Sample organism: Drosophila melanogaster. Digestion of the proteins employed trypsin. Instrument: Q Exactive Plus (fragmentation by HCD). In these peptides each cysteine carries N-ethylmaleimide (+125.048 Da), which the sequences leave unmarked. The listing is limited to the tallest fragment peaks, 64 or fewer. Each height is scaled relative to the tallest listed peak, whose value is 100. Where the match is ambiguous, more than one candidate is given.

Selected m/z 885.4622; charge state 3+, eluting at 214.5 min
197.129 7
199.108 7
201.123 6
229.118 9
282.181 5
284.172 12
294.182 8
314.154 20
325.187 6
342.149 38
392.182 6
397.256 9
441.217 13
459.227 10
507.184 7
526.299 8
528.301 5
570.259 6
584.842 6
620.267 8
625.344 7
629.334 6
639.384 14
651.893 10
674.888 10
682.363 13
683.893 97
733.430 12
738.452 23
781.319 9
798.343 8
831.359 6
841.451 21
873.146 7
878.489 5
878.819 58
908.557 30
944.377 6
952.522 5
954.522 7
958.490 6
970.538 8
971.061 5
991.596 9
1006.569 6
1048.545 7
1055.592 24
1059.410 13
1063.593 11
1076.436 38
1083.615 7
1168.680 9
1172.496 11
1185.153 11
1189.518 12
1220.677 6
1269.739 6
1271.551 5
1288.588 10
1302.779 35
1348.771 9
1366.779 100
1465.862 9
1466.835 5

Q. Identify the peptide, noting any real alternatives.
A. ICVENNYDIVPTLM[Oxidation]GIVLELHK (90%)

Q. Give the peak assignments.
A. 197.129 is int VP | 199.108 is int PT | 201.123 is int VE-CO | 229.118 is int VE | 284.172 is y2 | 314.154 is a2 | 342.149 is b2 | 392.182 is int YDI | 397.256 is y3 | 441.217 is b3 | 459.227 is int PTLM[Oxidation] | 507.184 is int NNYD | 526.299 is y4 | 528.301 is y9++ | 570.259 is b4 | 584.842 is y10++ | 629.334 is int PTLM[Oxidation]GI | 639.384 is y5 | 651.893 is y12-CH4SO++ | 674.888 is y12-H2O++ | 683.893 is y12++ | 733.430 is y13++ | 738.452 is y6 | 781.319 is b6-NH3 | 798.343 is b6 | 908.557 is y8 | 944.377 is b7-NH3 | 991.596 is y9-CH4SO | 1055.592 is y9 | 1059.410 is b8-NH3 | 1076.436 is b8 | 1168.680 is y10 | 1172.496 is b9-NH3 | 1189.518 is b9 | 1288.588 is b10 | 1302.779 is y12-CH4SO | 1348.771 is y12-H2O | 1366.779 is y12

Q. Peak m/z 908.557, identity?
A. The signal at m/z 908.557 is annotated y8: the last 8 residues (GIVLELHK), charge 1+.

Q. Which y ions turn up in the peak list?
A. y2, y3, y4, y5, y6, y8, y9, y10, y12 and y13.

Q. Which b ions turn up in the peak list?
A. b2, b3, b4, b6, b8, b9 and b10.